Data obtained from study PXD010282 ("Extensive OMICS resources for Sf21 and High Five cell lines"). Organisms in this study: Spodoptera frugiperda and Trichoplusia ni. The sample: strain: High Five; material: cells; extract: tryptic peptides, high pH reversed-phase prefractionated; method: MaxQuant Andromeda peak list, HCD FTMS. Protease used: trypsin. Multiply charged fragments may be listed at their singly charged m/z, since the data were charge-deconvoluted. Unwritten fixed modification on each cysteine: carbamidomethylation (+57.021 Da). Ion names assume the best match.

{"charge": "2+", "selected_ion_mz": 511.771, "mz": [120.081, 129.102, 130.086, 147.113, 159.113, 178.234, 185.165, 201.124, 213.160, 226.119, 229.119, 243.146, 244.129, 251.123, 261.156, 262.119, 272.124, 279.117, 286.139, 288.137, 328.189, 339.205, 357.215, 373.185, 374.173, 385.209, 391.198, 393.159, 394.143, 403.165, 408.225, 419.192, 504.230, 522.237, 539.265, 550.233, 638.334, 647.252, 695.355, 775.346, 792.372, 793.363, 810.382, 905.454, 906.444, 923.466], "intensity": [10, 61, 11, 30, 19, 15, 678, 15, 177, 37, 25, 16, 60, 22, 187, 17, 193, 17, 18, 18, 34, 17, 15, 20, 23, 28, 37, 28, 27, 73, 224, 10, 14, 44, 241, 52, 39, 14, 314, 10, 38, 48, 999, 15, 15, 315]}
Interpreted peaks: 147.113: y1 | 261.156: y2 | 408.225: y3 | 539.265: y4 | 638.334: y5 | 695.355: y6 | 810.382: y7 | 923.466: y8 | 213.160: b2 | 328.189: b3 | 385.209: b4 | 129.102: y1-H2O | 130.086: y1-NH3 | 243.146: y2-H2O | 244.129: y2-NH3 | 391.198: y3-NH3 | 522.237: y4-NH3 | 793.363: y7-NH3 | 906.444: y8-NH3 | 185.165: a2 | 357.215: a4 | 201.124: internal-LN(+0.98)-CO | 229.119: internal-LN(+0.98) | 251.123: internal-MF-CO | 262.119: internal-FN | 272.124: internal-N(+0.98)GV | 279.117: internal-MF | 286.139: internal-LN(+0.98)G | 288.137: internal-GVM | 393.159: internal-MFN | 403.165: internal-N(+0.98)GVM | 120.081: immonium F
Candidate: VLN(+0.98)GVMFNK (confident, 99%)
Elemental formula: C46H75N11O13S | Intensity explained: 93% | Cleavages seen: 8 of 8 | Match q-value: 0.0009 | Order not shown by the fragments: none